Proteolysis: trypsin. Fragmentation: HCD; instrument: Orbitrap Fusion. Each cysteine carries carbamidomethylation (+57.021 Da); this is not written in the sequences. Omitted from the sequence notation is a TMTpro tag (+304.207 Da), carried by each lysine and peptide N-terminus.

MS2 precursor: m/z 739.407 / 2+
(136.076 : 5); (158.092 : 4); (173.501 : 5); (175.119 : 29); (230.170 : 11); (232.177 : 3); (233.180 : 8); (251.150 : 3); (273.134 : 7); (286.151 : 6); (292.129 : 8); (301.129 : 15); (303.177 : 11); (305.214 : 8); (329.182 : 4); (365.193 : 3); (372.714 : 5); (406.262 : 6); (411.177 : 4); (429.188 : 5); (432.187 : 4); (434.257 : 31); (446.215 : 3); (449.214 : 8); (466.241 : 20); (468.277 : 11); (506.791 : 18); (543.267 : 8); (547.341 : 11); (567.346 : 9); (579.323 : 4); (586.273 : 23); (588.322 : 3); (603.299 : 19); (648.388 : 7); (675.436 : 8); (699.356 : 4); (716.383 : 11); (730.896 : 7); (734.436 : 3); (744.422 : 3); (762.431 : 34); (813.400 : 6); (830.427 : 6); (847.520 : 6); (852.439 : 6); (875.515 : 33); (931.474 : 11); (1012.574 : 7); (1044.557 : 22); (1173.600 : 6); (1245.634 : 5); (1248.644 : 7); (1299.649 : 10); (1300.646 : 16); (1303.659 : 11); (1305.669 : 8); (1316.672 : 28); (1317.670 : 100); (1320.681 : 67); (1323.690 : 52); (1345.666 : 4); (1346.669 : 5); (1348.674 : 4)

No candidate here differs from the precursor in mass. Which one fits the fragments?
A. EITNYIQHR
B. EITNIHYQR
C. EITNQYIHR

Final answer: B, EITNIHYQR. How many b and y ions does each candidate match? 10 for A, 16 for B and 11 for C.

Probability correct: 0.99
Assignments:
136.076  immonium Y
158.092  y1-NH3
175.119  y1
251.150  IH internal
273.134  HY-CO internal
286.151  y2-NH3
292.129  YQ internal
301.129  HY internal
303.177  y2
305.214  cleaved tag
329.182  ITN internal
365.193  NIH internal
406.262  a1
429.188  HYQ internal
434.257  b1
449.214  y3-NH3
466.241  y3
506.791  b6++
547.341  b2
579.323  b7-H2O++
586.273  y4-NH3
588.322  b7++
603.299  y4
648.388  b3
699.356  y5-NH3
716.383  y5
730.896  precursor-NH3++
734.436  a4
744.422  b4-H2O
762.431  b4
813.400  y6-NH3
830.427  y6
847.520  a5
875.515  b5
931.474  y7
1012.574  b6
1044.557  y8